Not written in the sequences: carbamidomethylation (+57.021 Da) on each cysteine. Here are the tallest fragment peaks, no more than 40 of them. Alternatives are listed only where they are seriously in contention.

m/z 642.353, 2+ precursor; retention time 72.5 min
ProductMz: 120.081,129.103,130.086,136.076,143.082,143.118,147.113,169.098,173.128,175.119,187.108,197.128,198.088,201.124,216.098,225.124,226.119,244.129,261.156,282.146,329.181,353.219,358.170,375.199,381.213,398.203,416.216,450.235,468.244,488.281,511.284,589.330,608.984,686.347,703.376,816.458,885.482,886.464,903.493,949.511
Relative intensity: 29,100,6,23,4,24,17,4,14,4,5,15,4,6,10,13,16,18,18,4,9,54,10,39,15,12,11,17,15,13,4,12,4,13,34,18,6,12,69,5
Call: (pyro)-QIGVSLNTINNK
Match confidence: secure
Calculated monoisotopic mass: 1282.6881 Da; Backbone bonds with an ion: 10 of 11; Protein: DUF6398 domain-containing protein (CD630_22580, Q185D3); Protein's organism: Clostridioides difficile
Ion assignments:
y1-H2O	129.103
y1-NH3	130.086
y1	147.113
int(VS-H2O)	169.098
int(SL-CO)	173.128
int(VS)	187.108
a2	197.128
int(NT-H2O)	198.088
int(SL)	201.124
int(NT)	216.098
b2	225.124
y2-NH3	244.129
y2	261.156
b3	282.146
int(LNT)	329.181
a4	353.219
y3-NH3	358.170
y3	375.199
b4	381.213
int(SLNT)	416.216
b5-H2O	450.235
b5	468.244
y4	488.281
y5	589.330
y6-NH3	686.347
y6	703.376
y7	816.458
y8-H2O	885.482
y8-NH3	886.464
y8	903.493

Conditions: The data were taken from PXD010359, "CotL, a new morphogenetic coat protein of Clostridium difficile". Sample origin: Clostridioides difficile 630. Sample details: strain: 630; material: spores; extract: total spore proteins, urea 8 M. The proteins were cleaved with trypsin. The mass spectrometer used was Q Exactive HF, with HCD as the fragmentation method.